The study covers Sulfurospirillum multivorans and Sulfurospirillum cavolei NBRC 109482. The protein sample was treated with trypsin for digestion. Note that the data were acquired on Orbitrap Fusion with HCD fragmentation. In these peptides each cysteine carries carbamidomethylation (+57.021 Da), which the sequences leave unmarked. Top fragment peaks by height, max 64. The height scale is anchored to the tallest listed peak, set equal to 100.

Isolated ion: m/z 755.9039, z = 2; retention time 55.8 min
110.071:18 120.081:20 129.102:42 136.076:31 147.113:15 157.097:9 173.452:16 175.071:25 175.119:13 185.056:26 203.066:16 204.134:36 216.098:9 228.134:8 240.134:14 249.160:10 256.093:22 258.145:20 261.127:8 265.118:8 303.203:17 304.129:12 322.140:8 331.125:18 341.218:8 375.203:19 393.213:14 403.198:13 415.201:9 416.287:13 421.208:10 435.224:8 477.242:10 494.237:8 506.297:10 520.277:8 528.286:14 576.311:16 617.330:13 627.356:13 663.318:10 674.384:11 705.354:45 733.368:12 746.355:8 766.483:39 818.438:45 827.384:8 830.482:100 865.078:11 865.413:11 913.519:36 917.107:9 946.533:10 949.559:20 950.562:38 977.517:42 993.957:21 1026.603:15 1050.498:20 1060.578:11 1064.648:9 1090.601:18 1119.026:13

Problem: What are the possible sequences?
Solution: VGTYIM[+15.9949]PGM[+15.9949]ILVGK (99%)

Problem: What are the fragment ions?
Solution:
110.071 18 none
120.081 20 none
129.102 42 a2
136.076 31 imm. Y
147.113 15 y1
157.097 9 b2
173.452 16 none
175.071 25 none
175.119 13 none
185.056 26 none
203.066 16 none
204.134 36 y2
216.098 9 none
228.134 8 none
240.134 14 b3-18
249.160 10 none
256.093 22 none
258.145 20 b3
261.127 8 none
265.118 8 none
303.203 17 y3
304.129 12 int(GTY-18)
322.140 8 int(GTY)
331.125 18 none
341.218 8 none
375.203 19 none
393.213 14 a4
403.198 13 b4-18
415.201 9 int(IM[+15.9949]PG)
416.287 13 y4
421.208 10 b4
435.224 8 int(GTYI)
477.242 10 none
494.237 8 none
506.297 10 none
520.277 8 none
528.286 14 int(PGM[+15.9949]IL)
576.311 16 none
617.330 13 b6-64
627.356 13 int(PGM[+15.9949]ILV)
663.318 10 b6-18
674.384 11 none
705.354 45 none
733.368 12 none
746.355 8 none
766.483 39 y8-64
818.438 45 none
827.384 8 none
830.482 100 y8
865.078 11 none
865.413 11 none
913.519 36 y9-64
917.107 9 none
946.533 10 none
949.559 20 none
950.562 38 none
977.517 42 y9
993.957 21 none
1026.603 15 y10-64
1050.498 20 none
1060.578 11 none
1064.648 9 none
1090.601 18 y10
1119.026 13 none

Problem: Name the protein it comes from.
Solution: DNA-directed RNA polymerase subunit beta (rpoB, A0AA86AJL6, Sulfurospirillum multivorans), residues 886 to 899.

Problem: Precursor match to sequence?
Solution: Using the theoretical m/z of 755.9040, one obtains an error of -0.2 ppm.

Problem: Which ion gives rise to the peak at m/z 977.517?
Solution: Ion: y9. m/z: 977.517. Corresponds to the last 9 residues (MPGMILVGK), charge 1+.

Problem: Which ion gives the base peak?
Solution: The peak at m/z 830.482 is y8: the last 8 residues (PGMILVGK), charge 1+.